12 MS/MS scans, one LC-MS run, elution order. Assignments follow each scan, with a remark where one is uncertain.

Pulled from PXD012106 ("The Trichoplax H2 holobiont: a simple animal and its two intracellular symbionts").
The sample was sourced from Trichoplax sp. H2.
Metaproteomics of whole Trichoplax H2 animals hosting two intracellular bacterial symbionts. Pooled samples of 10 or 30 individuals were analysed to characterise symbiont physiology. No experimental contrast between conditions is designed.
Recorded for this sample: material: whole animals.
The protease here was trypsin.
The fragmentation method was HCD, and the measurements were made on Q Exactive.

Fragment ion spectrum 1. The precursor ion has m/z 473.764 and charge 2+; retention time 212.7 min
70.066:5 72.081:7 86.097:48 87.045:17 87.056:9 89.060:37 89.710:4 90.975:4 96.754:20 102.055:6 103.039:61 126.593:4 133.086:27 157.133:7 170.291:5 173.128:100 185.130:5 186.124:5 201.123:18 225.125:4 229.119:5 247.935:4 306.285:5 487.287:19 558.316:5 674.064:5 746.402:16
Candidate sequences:
- SLSTAPSGVK [0.90]
Intensity explained: 48%
From protein: Peptidase M15C domain-containing protein (TRIADDRAFT_64380, B3SC14)
Neutral mass: 945.513 Da
Peaks accounted for:
70.066 5 immonium P
72.081 7 immonium V
86.097 48 immonium L/I
87.045 17 ?
87.056 9 ?
89.060 37 ?
89.710 4 ?
90.975 4 ?
96.754 20 ?
102.055 6 ?
103.039 61 ?
126.593 4 ?
133.086 27 ?
157.133 7 ?
170.291 5 ?
173.128 100 a2
185.130 5 ?
186.124 5 ?
201.123 18 b2
225.125 4 ?
229.119 5 ?
247.935 4 ?
306.285 5 ?
487.287 19 y5
558.316 5 y6
674.064 5 ?
746.402 16 y8

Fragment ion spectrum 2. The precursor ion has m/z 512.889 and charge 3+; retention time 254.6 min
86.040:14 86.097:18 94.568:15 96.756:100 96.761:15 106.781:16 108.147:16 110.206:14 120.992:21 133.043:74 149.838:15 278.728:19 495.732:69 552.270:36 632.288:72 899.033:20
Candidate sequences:
- [Acetyl]-AC[Carbamidomethyl]C[Carbamidomethyl]LSDEAREQR [0.90]
Intensity explained: 50%
From protein: Guanine nucleotide-binding protein subunit alpha (TRIADDRAFT_64258, B3S7R3)
Neutral mass: 1535.645 Da
Peaks accounted for:
86.040 14 ?
86.097 18 immonium L/I
94.568 15 ?
96.756 100 ?
96.761 15 ?
106.781 16 ?
108.147 16 ?
110.206 14 ?
120.992 21 ?
133.043 74 immonium C(cam)
149.838 15 ?
278.728 19 ?
495.732 69 y8(2+)
552.270 36 y9(2+)
632.288 72 y10(2+)
899.033 20 ?

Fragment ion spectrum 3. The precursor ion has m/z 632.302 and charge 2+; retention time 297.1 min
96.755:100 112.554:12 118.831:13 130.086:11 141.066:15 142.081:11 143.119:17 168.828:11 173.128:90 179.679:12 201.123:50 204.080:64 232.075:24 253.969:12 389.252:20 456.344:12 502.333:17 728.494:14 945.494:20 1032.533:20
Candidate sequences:
- C[Carbamidomethyl]ASNDDVITIR [0.90]
Intensity explained: 30%
From protein: DNA sliding clamp PCNA (TRIADDRAFT_50695, B3S4Q9)
Neutral mass: 1262.589 Da
Peaks accounted for:
96.755 100 ?
112.554 12 ?
118.831 13 ?
130.086 11 ?
141.066 15 ?
142.081 11 ?
143.119 17 ?
168.828 11 ?
173.128 90 ?
179.679 12 ?
201.123 50 ?
204.080 64 a2
232.075 24 b2
253.969 12 ?
389.252 20 y3
456.344 12 ?
502.333 17 y4
728.494 14 ?
945.494 20 y8
1032.533 20 y9

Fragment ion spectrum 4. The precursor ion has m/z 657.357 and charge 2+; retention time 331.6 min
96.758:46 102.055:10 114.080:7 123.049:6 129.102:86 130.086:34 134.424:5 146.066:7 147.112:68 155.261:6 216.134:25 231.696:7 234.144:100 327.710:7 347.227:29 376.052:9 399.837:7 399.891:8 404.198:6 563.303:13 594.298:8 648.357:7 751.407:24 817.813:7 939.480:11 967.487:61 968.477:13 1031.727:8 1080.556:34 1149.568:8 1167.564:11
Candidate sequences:
- [Gln->pyro-Glu]-QAALRLDSELSK [0.90]
Intensity explained: 74%
From protein: ATP synthase subunit d, mitochondrial (TRIADDRAFT_36784, B3SCZ7)
Neutral mass: 1312.699 Da
Peaks accounted for:
96.758 46 ?
102.055 10 immonium E
114.080 7 ?
123.049 6 ?
129.102 86 y1-H2O
130.086 34 y1-NH3
134.424 5 ?
146.066 7 ?
147.112 68 y1
155.261 6 ?
216.134 25 y2-H2O
231.696 7 ?
234.144 100 y2
327.710 7 ?
347.227 29 y3
376.052 9 ?
399.837 7 ?
399.891 8 ?
404.198 6 ?
563.303 13 y5
594.298 8 ?
648.357 7 p-H2O(2+)
751.407 24 b7
817.813 7 ?
939.480 11 a9
967.487 61 b9
968.477 13 ?
1031.727 8 ?
1080.556 34 b10
1149.568 8 ?
1167.564 11 ?

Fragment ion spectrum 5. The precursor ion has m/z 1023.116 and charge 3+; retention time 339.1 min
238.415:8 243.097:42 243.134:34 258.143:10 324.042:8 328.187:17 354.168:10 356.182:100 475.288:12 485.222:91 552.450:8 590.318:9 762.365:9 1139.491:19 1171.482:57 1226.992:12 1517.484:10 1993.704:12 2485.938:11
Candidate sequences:
- [Acetyl]-AELELQPTAEERDEFQM[Oxidation]DDGDDSIQK [0.90]
Intensity explained: 86%
From protein: RNA-binding protein 8A (TRIADDRAFT_63736, B3RRM4)
Neutral mass: 3066.326 Da
Peaks accounted for:
238.415 8 ?
243.097 42 b2
243.134 34 EL internal
258.143 10 y2-NH3
324.042 8 ?
328.187 17 a3
354.168 10 ?
356.182 100 b3
475.288 12 y4
485.222 91 b4
552.450 8 ?
590.318 9 y5
762.365 9 y7
1139.491 19 y20-CH4SO(2+)
1171.482 57 y20(2+)
1226.992 12 y21-NH3(2+)
1517.484 10 ?
1993.704 12 ?
2485.938 11 ?

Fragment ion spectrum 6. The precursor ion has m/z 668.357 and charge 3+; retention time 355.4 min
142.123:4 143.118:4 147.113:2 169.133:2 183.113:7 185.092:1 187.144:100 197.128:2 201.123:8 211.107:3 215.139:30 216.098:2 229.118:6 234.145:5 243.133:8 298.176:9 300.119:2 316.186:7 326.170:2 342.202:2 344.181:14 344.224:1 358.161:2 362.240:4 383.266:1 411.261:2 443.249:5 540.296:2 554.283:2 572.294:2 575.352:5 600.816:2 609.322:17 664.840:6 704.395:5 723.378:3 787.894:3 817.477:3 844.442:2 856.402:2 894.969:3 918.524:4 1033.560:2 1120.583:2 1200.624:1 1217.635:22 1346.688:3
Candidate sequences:
- TITLEVEPSDTIENVKSK [0.99]
Intensity explained: 91%
Neutral mass: 2002.049 Da
Peaks accounted for:
142.123 4 ?
143.118 4 ?
147.113 2 y1
169.133 2 ?
183.113 7 ?
185.092 1 PS internal
187.144 100 a2
197.128 2 b2-H2O
201.123 8 EV-CO internal
211.107 3 EV-H2O internal
215.139 30 b2
216.098 2 ?
229.118 6 EV internal
234.145 5 y2
243.133 8 LE internal
298.176 9 b3-H2O
300.119 2 PSD internal
316.186 7 b3
326.170 2 VEP internal
342.202 2 LEV internal
344.181 14 TLE internal
344.224 1 ?
358.161 2 EVE internal
362.240 4 y3
383.266 1 ?
411.261 2 b4-H2O
443.249 5 TLEV internal
540.296 2 ?
554.283 2 ?
572.294 2 ?
575.352 5 y5
600.816 2 ?
609.322 17 y11(2+)
664.840 6 y12-H2O(2+)
704.395 5 y6
723.378 3 y13(2+)
787.894 3 y14(2+)
817.477 3 y7
844.442 2 y15(2+)
856.402 2 ?
894.969 3 y16(2+)
918.524 4 y8
1033.560 2 y9
1120.583 2 y10
1200.624 1 ?
1217.635 22 y11
1346.688 3 y12

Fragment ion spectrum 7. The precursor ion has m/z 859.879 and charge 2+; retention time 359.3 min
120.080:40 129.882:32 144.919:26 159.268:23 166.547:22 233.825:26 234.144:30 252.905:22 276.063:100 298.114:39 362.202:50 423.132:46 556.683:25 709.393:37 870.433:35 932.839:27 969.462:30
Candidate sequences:
- C[Carbamidomethyl]DFEQGLC[Carbamidomethyl]TFVQSK [0.90]
Intensity explained: 50%
From protein: MAM and LDL-receptor class A domain-containing protein 1 (TRIADDRAFT_59472, B3S5T8)
Neutral mass: 1717.743 Da
Peaks accounted for:
120.080 40 immonium F
129.882 32 ?
144.919 26 ?
159.268 23 ?
166.547 22 ?
233.825 26 ?
234.144 30 y2
252.905 22 ?
276.063 100 b2
298.114 39 ?
362.202 50 y3
423.132 46 b3
556.683 25 ?
709.393 37 y6
870.433 35 ?
932.839 27 ?
969.462 30 ?

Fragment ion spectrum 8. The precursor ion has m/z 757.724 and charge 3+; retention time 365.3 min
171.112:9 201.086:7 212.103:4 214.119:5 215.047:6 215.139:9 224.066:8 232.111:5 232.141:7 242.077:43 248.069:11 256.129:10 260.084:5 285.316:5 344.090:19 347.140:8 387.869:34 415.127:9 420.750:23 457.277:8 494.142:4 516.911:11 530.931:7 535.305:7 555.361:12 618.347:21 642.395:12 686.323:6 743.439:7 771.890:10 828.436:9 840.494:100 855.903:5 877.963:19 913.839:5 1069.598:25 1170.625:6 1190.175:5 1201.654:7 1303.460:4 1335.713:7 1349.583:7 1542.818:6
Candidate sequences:
- GISC[Carbamidomethyl]VVIENETPGINLGKNEK [0.90]
Intensity explained: 16%
From protein: Isobutyryl-CoA dehydrogenase, mitochondrial (TRIADDRAFT_33057, B3SC38)
Neutral mass: 2270.150 Da
Peaks accounted for:
171.112 9 b2
201.086 7 ?
212.103 4 ?
214.119 5 ?
215.047 6 ?
215.139 9 ?
224.066 8 ?
232.111 5 ?
232.141 7 ?
242.077 43 ?
248.069 11 ?
256.129 10 ?
260.084 5 ?
285.316 5 ?
344.090 19 ?
347.140 8 ?
387.869 34 ?
415.127 9 ?
420.750 23 ?
457.277 8 ?
494.142 4 ?
516.911 11 ?
530.931 7 ?
535.305 7 y10(2+)
555.361 12 ?
618.347 21 ?
642.395 12 ?
686.323 6 ?
743.439 7 ?
771.890 10 y14(2+)
828.436 9 y15(2+)
840.494 100 ?
855.903 5 ?
877.963 19 y16(2+)
913.839 5 ?
1069.598 25 y10
1170.625 6 y11
1190.175 5 ?
1201.654 7 ?
1303.460 4 ?
1335.713 7 ?
1349.583 7 ?
1542.818 6 ?

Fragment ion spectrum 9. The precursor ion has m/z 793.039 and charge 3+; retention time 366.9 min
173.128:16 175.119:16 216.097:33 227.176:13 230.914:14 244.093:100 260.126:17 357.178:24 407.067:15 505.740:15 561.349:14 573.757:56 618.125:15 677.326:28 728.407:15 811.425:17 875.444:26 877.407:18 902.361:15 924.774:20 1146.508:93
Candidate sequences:
- NEIPKLM[Oxidation]EIM[Oxidation]PGDEAPEFER [0.90]
Intensity explained: 66%
From protein: Uncharacterized protein (TRIADDRAFT_56433, B3RY44)
Neutral mass: 2376.095 Da
Peaks accounted for:
173.128 16 ?
175.119 16 y1
216.097 33 a2
227.176 13 ?
230.914 14 ?
244.093 100 b2
260.126 17 ?
357.178 24 b3
407.067 15 ?
505.740 15 ?
561.349 14 ?
573.757 56 y10(2+)
618.125 15 ?
677.326 28 y5
728.407 15 PKLM[Oxidation]EI internal
811.425 17 ?
875.444 26 ?
877.407 18 y7
902.361 15 ?
924.774 20 ?
1146.508 93 y10

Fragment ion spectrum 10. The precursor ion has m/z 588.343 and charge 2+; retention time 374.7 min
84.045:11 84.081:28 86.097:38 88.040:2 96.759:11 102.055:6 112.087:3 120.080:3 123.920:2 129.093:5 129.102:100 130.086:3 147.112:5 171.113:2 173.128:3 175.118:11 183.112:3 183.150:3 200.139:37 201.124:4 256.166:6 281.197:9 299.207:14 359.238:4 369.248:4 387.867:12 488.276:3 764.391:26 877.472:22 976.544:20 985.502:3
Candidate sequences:
- AKVIFEELAR [0.99]
Intensity explained: 59%
From protein: SCP2 domain-containing protein (TRIADDRAFT_59382, B3S4X5)
Neutral mass: 1174.671 Da
Peaks accounted for:
84.045 11 immonium E-H2O
84.081 28 immonium K-NH3
86.097 38 immonium L/I
88.040 2 ?
96.759 11 ?
102.055 6 immonium E
112.087 3 immonium R-NH3
120.080 3 immonium F
123.920 2 ?
129.093 5 ?
129.102 100 ?
130.086 3 ?
147.112 5 ?
171.113 2 ?
173.128 3 ?
175.118 11 y1
183.112 3 b2-NH3
183.150 3 ?
200.139 37 b2
201.124 4 ?
256.166 6 ?
281.197 9 b3-H2O
299.207 14 b3
359.238 4 y3
369.248 4 ?
387.867 12 ?
488.276 3 y4
764.391 26 y6
877.472 22 y7
976.544 20 y8
985.502 3 ?

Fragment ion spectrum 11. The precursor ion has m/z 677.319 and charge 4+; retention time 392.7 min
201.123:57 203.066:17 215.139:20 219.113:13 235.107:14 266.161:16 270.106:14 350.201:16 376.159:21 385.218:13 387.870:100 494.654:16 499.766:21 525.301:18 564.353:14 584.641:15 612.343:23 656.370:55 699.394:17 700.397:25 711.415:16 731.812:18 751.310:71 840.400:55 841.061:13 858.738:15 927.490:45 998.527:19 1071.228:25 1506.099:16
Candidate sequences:
- C[Carbamidomethyl]DNDITEKELEDFVASEVAEHKK [0.60]
Neutral mass: 2705.247 Da
Peaks accounted for:
201.123 57 ?
203.066 17 ?
215.139 20 ?
219.113 13 ?
235.107 14 ?
266.161 16 ?
270.106 14 ?
350.201 16 ?
376.159 21 ?
385.218 13 ?
387.870 100 ?
494.654 16 ?
499.766 21 y9(2+)
525.301 18 ?
564.353 14 ?
584.641 15 ?
612.343 23 y5
656.370 55 ?
699.394 17 ?
700.397 25 ?
711.415 16 y6
731.812 18 b12(2+)
751.310 71 ?
840.400 55 ?
841.061 13 ?
858.738 15 ?
927.490 45 y8
998.527 19 y9
1071.228 25 ?
1506.099 16 ?

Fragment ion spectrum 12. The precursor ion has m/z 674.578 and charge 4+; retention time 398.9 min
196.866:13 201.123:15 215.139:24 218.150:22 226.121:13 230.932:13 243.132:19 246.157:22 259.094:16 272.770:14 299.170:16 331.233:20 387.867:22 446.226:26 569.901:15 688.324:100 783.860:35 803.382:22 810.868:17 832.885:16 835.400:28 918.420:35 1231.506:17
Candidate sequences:
- DRLTSDFTEAWKDVLDNDNELAK [0.90]
Intensity explained: 56%
From protein: FACT complex subunit (TRIADDRAFT_18255, B3RJ01)
Neutral mass: 2694.283 Da
Peaks accounted for:
196.866 13 ?
201.123 15 y2-NH3
215.139 24 LT internal
218.150 22 y2
226.121 13 ?
230.932 13 ?
243.132 19 EL internal
246.157 22 ?
259.094 16 ?
272.770 14 ?
299.170 16 ?
331.233 20 y3
387.867 22 ?
446.226 26 ?
569.901 15 ?
688.324 100 b6
783.860 35 ?
803.382 22 y7
810.868 17 ?
832.885 16 b14(2+)
835.400 28 b7
918.420 35 y8
1231.506 17 ?